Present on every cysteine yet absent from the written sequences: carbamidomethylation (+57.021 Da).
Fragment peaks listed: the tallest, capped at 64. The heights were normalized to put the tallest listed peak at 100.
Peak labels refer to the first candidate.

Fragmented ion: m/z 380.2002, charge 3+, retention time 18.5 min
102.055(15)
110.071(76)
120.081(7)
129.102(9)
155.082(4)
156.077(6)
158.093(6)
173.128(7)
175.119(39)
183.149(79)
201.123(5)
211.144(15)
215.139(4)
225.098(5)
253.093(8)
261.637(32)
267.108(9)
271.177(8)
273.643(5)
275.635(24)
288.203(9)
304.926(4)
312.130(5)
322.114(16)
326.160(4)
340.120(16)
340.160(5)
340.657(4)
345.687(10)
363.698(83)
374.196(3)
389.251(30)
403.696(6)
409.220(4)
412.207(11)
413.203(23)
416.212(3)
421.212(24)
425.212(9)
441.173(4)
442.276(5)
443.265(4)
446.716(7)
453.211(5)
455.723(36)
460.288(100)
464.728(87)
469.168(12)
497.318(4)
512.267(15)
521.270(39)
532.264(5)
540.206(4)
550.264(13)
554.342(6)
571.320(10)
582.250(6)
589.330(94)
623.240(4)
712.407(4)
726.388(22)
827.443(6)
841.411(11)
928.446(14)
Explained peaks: immonium E (102.055), immonium H (110.071), y1-NH3+ (158.093), int. IS-CO (173.128), y1+ (175.119), a2+ (183.149), int. IS (201.123), b2+ (211.144), int. TL (215.139), int. DH-CO (225.098), int. DH (253.093), int. HE (267.108), y2-NH3+ (271.177), b5++ (275.635), y2+ (288.203), int. SDH-H2O (322.114), int. SDH (340.120), b6++ (340.160), b6++ 13C (340.657), y6++ (363.698), precursor-H2O+++ (374.196), y3+ (389.251), y7-H2O++ (412.207), b4+ (413.203), y7++ (421.212), y4-H2O+ (442.276), y4-NH3+ (443.265), int. ISDH (453.211), y8-H2O++ (455.723), y4+ (460.288), y8++ (464.728), int. SDHE (469.168), y9-H2O++ (512.267), y9++ (521.270), b5+ (550.264), y5-H2O+ (571.320), y5+ (589.330), y6+ (726.388), y7+ (841.411), y8+ (928.446)
Best match: PISDHEATLR
Chance of being right: 0.50
Could also be: PLSDHEATLR [0.50]
I/L variants: identical fragment masses.

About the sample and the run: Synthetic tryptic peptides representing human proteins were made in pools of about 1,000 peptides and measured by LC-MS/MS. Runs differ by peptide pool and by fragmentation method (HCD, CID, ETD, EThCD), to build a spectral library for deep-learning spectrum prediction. Recorded for this sample: run type: standard; material: synthetic tryptic peptide pool. The instrument was Orbitrap Fusion ETD, and the fragmentation method was HCD. The peptides are synthetic standards.